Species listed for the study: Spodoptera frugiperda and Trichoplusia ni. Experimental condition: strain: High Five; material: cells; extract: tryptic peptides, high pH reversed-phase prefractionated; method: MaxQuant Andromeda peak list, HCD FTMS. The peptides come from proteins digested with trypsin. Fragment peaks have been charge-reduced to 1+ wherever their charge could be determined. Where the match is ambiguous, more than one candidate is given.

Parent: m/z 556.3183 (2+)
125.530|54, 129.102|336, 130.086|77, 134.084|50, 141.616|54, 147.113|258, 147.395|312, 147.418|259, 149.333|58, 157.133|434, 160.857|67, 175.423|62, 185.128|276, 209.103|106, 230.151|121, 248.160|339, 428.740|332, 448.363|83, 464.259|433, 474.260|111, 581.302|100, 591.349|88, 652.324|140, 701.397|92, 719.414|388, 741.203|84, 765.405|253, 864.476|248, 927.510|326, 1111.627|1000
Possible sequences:
1. AIAHQMLVTK (confidence 99%)
Mods: none
Formula: C49H86N14O13S
Monoisotopic mass: 1110.6219 Da
Precursor error: +0.1 ppm
Share of listed intensity explained: 82%
Cleavages seen: 8 of 9
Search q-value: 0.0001
Source protein: ubiquitinyl hydrolase 1 (LOC113493448, A0A7E5VG09)
Location: 148-157
Protein's organism: Trichoplusia ni
Ion assignments: 147.113 = y1; 248.160 = y2; 591.349 = y5; 719.414 = y6; 428.740 = y7 2+; 927.510 = y8; 464.259 = y8 2+; 185.128 = b2; 652.324 = b6; 765.405 = b7; 864.476 = b8; 129.102 = y1-H2O; 130.086 = y1-NH3; 230.151 = y2-H2O; 701.397 = y6-H2O; 474.260 = b9-H2O 2+; 157.133 = a2; 1111.627 = precursor; 209.103 = int AH